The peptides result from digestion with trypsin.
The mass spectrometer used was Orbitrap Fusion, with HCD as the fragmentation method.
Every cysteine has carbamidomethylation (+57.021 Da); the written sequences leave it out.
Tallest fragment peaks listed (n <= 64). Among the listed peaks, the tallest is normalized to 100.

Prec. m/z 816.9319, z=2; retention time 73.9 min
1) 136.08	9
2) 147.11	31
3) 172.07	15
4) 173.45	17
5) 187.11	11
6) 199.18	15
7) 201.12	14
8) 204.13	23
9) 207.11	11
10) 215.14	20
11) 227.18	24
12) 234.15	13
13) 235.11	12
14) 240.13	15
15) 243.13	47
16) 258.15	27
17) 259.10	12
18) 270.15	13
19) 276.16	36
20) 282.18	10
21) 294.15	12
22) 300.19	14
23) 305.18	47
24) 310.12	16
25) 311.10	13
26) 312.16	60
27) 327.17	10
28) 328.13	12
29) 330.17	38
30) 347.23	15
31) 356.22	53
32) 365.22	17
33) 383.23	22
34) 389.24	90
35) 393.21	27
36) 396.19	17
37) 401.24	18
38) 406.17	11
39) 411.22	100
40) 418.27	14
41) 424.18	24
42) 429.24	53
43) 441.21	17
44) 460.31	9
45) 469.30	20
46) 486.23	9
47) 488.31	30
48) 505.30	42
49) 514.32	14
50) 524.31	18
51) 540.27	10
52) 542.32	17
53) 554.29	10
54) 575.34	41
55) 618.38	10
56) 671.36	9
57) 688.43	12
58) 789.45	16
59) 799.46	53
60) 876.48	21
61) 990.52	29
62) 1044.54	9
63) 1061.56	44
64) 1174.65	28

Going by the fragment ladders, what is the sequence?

Since the precursor at m/z 816.9319 has charge 2+, its neutral mass is 1631.849 Da.

The y series is read from the C-terminus and starts from water plus a proton (19.018):
y1 147.11: +128.09 = K
y2 204.13: +57.02 = G
y3 305.18: +101.05 = T
y4 418.27: +113.09 = L/I
y5 505.30: +87.03 = S
y6 618.38: +113.08 = L/I
y8 789.45: +171.07 = perhaps G + N (order unknown)
y9 876.48: +87.03 = S
y10 990.52: +114.04 = N
y11 1061.56: +71.04 = A
y12 1174.65: +113.09 = L/I
Subtract the last y ion from the whole peptide (MH+): 458.21 = a gap, left open

b series from the N-terminal end, starting value H+ (1.007):
b2 172.07: +171.06 = perhaps G + N (order unknown)
b3 259.10: +87.03 = S

The complement of y 1174.65 lies 200.11 from b 259.10: perhaps L/I + S, or T + V (order unknown)

So far the sequence reads [171.06]S[200.11]LANS[171.07]LSLTGK, with masses in place of the unread parts. Each L may be isoleucine.

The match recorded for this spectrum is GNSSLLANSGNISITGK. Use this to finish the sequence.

171.06: GN, 171.064 by calculation
200.11: SL, 200.116 by calculation
171.07: GN, 171.064 by calculation
Peptide mass: 1631.848 Da (calculated).

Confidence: almost certain
Labelled peaks: 305.18 y(3)+ | 1061.56 y(11)+ | 505.30 y(5)+ | 147.11 y(1)+ | 990.52 y(10)+ | 1174.65 y(12)+ | 204.13 y(2)+ | 876.48 y(9)+ | 401.24 y(4)-NH3+ | 441.21 b(5)-H2O+ | 789.45 y(8)+ | 172.07 b(2)+ | 418.27 y(4)+ | 259.10 b(3)+ | 328.13 b(4)-H2O+ | 187.11 y(2)-NH3+ | 554.29 b(6)-H2O+ | 618.38 y(6)+ | 1044.54 y(11)-NH3+